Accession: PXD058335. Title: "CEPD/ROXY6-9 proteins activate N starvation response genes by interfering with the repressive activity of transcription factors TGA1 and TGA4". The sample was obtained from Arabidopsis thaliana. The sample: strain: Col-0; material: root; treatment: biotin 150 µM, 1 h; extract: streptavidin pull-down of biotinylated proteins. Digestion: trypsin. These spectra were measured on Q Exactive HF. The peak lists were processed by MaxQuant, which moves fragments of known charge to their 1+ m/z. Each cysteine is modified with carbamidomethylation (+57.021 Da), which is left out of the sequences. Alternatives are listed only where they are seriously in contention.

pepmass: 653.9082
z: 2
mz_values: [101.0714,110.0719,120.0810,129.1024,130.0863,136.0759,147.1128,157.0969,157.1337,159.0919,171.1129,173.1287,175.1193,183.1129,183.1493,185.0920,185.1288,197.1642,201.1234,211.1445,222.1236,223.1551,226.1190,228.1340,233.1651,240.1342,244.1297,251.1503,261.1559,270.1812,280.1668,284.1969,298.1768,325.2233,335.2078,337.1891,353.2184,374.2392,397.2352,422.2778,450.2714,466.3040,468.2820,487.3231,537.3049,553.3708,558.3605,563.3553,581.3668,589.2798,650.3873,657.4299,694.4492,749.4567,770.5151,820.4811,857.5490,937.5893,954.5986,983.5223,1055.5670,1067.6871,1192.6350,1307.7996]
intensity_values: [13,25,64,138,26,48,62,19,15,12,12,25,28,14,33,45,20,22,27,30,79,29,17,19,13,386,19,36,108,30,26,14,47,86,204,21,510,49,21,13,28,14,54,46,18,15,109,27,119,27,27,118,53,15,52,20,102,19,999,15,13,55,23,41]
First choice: [Gln->pyro-Glu]-QKIPSIVALINK
Conf.: 99%
Molecular formula: C61H107N15O16
Error: -0.1 ppm
Matched intensity: 86%
Bond coverage: 10 of 11
Protein's organism: Arabidopsis thaliana
Measured neutral mass: 1305.802 Da
Residues the ladder does not order: Q1-K2
Assignments:
y9: 954.5986
b3: 353.2184
b2: 240.1342
b3-18: 335.2078
y1-18: 129.1024
internal-PSIVAL: 581.3668
y6: 657.4299
y5: 558.3605
y2: 261.1559
y8: 857.5490
a3: 325.2233
b2-18: 222.1236
y1: 147.1128
y10: 1067.6871
internal-PSIVA: 468.2820
y7: 770.5151
y3: 374.2392
internal-IPS: 298.1768
y4: 487.3231
internal-PS: 185.0920
internal-IP-28: 183.1493
internal-IP: 211.1445
b4: 450.2714
internal-SI: 201.1234
b6: 650.3873
internal-IPS-18: 280.1668
y1-17: 130.0863
internal-SI-28: 173.1287
internal-AL: 185.1288
internal-IN: 228.1340
internal-PS-28: 157.0969
y2-17: 244.1297
b5: 537.3049
b7: 749.4567
internal-AL-28: 157.1337
internal-SI-18: 183.1129
internal-IVA: 284.1969
a4: 422.2778
imm. Q: 101.0714
internal-VA: 171.1129